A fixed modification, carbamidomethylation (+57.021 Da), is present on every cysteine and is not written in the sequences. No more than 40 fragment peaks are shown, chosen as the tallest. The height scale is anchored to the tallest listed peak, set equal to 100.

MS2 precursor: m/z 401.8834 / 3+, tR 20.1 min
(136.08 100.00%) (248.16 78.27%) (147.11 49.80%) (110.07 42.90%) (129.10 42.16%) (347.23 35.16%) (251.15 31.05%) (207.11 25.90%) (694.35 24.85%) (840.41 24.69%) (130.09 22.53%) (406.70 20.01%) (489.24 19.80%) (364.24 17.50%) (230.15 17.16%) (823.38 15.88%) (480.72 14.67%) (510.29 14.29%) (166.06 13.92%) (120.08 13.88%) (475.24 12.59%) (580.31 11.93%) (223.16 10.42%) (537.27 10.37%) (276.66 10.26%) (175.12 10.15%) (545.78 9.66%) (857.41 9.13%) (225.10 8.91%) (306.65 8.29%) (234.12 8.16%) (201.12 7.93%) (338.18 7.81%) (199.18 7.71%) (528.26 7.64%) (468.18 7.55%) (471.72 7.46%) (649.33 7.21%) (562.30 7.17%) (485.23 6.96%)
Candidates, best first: {"LLHSENYVTK": "99%"}
Modified residues: none; Formula: C54H86N14O17; Observed mass: 1202.628 Da; Order taken from the database: S4-E5
Peaks accounted for:
mz,ion
110.07,immonium H
129.10,y_1-H2O+
130.09,y_1-NH3+
136.08,immonium Y
147.11,y_1+
199.18,a_2+
201.12,internal VT
223.16,internal LH-CO
225.10,internal HS
230.15,y_2-H2O+
248.16,y_2+
251.15,internal LH
338.18,internal LHS
347.23,y_3+
364.24,b_3+
468.18,internal HSEN
480.72,y_8-NH3++
489.24,y_8++
510.29,y_4+
537.27,y_9-NH3++
545.78,y_9++
562.30,b_5-H2O+
580.31,b_5+
694.35,b_6+
823.38,y_7-NH3+
840.41,y_7+
857.41,b_7+

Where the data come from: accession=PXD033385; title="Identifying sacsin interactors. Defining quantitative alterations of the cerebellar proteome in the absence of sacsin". Organisms in this study: Homo sapiens and Mus musculus. The digestion used trypsin. The technique used to fragment the peptides was HCD.